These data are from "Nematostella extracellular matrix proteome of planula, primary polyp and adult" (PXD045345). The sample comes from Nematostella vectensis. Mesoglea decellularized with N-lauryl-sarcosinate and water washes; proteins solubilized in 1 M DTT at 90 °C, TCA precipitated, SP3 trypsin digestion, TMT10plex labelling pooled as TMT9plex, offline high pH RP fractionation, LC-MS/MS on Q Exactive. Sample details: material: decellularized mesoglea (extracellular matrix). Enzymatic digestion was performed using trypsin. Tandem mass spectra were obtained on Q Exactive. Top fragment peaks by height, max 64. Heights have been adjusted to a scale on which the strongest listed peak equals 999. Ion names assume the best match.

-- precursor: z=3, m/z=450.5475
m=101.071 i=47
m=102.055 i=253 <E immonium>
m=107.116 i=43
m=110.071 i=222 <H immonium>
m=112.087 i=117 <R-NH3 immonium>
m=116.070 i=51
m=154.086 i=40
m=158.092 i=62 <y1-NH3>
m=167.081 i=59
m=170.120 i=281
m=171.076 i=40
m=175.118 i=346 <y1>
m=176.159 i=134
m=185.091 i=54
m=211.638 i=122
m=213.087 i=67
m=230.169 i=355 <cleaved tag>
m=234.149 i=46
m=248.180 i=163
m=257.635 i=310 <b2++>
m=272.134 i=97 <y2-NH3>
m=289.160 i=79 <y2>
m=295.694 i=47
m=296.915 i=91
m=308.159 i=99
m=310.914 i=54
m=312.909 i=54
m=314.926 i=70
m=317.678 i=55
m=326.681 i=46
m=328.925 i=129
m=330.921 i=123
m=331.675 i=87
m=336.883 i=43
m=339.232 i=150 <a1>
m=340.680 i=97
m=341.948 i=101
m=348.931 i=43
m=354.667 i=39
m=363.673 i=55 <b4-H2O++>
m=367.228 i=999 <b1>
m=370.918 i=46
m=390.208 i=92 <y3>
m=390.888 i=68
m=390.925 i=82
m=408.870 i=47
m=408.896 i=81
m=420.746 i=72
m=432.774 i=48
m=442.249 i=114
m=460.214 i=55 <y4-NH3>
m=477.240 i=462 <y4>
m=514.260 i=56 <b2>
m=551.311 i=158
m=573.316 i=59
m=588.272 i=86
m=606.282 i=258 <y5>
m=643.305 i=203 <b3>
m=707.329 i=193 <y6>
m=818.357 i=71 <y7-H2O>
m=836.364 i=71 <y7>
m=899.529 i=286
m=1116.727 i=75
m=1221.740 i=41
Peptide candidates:
1) (tmt)-HM(ox)ETESTNR	99%
Theoretical neutral mass: 1348.6244 Da
Precursor error: -2.8 ppm
Intensity explained: 56%
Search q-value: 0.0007
From protein: Exocyst complex component Sec3 PIP2-binding N-terminal domain-containing protein (NEMVEDRAFT_v1g228848, A7RVQ5)
Protein positions: 240-248
Protein's organism: Nematostella vectensis
Observed mass: 1348.621 Da